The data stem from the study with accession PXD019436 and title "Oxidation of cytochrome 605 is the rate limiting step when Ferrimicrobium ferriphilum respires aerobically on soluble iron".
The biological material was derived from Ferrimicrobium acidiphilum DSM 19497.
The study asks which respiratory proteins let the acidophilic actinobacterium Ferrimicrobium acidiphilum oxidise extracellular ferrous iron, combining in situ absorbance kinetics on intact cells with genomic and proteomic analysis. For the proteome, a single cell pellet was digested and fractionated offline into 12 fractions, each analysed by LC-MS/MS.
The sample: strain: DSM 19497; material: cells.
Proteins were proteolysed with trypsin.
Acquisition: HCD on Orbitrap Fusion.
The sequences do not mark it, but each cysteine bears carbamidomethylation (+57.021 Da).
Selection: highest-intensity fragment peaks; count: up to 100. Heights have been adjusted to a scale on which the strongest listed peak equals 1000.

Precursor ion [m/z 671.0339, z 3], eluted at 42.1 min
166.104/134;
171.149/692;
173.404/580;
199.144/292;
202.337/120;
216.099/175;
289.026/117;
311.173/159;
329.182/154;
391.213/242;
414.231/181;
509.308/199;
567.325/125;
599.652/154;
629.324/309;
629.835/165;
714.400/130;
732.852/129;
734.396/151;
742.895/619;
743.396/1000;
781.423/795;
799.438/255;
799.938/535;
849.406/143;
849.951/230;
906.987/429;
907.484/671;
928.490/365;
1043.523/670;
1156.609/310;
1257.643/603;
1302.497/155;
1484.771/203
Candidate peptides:
  VVNTLGGITIDFPTALKDH 0.99
Mods: none; Formula: C91H147N23O28; Calculated mass: 2010.0786 Da; Protein: Putative transcriptional regulator YvhJ (yvhJ, A0A0D8FXJ1); Taxon: Ferrimicrobium acidiphilum; Neutral mass: 2010.080 Da; Peptide ends: one end was not made by the enzyme
Matched peaks: 743.396: y14^2+i; 781.423: y7; 171.149: a2; 907.484: y17^2+i; 1043.523: y9; 742.895: y14^2; 1257.643: y11; 906.987: y17^2; 928.490: y8; 1156.609: y10; 629.324: y11^2; 199.144: b2; 799.438: y15^2; 391.213: y7^2; 849.951: y16^2; 1484.771: y14; 509.308: b5-18; 414.231: b4; 216.099: NT internal; 311.173: NTL-18 internal; 329.182: NTL internal; 567.325: b6-17